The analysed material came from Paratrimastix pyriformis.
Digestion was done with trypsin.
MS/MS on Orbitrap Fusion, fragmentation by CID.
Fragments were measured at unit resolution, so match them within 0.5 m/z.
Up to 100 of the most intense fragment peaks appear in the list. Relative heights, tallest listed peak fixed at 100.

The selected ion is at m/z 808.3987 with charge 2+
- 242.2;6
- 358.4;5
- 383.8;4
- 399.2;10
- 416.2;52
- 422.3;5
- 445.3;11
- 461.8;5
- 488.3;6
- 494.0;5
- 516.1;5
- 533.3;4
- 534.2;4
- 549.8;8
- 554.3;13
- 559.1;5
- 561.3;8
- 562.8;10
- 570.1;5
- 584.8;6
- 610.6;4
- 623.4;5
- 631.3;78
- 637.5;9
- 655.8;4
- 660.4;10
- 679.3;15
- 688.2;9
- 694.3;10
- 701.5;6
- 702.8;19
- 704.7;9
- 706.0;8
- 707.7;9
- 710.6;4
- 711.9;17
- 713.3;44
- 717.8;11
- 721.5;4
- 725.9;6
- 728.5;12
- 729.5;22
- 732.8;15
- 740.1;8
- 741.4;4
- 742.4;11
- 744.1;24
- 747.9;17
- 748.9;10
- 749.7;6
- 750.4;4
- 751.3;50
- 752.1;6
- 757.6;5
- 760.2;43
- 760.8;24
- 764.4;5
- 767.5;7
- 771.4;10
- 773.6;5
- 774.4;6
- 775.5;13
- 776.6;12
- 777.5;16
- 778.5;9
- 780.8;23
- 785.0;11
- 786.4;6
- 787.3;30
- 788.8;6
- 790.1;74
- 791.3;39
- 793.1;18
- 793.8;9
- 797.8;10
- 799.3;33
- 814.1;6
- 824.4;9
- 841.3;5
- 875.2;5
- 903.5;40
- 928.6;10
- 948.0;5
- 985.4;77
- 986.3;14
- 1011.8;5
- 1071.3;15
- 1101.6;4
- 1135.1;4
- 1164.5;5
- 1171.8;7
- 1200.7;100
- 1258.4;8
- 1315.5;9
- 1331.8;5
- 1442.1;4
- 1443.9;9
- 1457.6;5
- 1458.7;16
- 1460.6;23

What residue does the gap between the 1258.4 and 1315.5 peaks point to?
Delta = 57.1; match: glycine (G) (residue mass 57.0).

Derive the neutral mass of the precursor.
In daltons, 1614.783, from (m/z − 1.00728) × 2.

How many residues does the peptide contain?
The peptide is 16 residues long.

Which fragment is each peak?
416.2	y4
713.3	y7
841.3	y9
985.4	y11
1258.4	y14
1315.5	y15
445.3	b3
516.1	b4
631.3	b5
688.2	b6
903.5	b9
1200.7	b12
399.2	y4-17
824.4	y9-17
488.3	a4
660.4	a6
799.3	precursor-18^2
986.3	y11+i

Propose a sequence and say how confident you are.
1) [TMT6plex]-AGSADGSGAPAEPGSR [high, 99%]

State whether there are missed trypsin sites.
Missed cleavages: none.

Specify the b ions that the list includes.
b3, b4, b5, b6, b9 and b12.

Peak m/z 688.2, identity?
The ion b6 gives the peak at m/z 688.2; it corresponds to the first 6 residues (AGSADG), charge 1+.

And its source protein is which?
Uncharacterized protein (PAPYR_464, A0ABQ8UXL2), residues 114 to 129.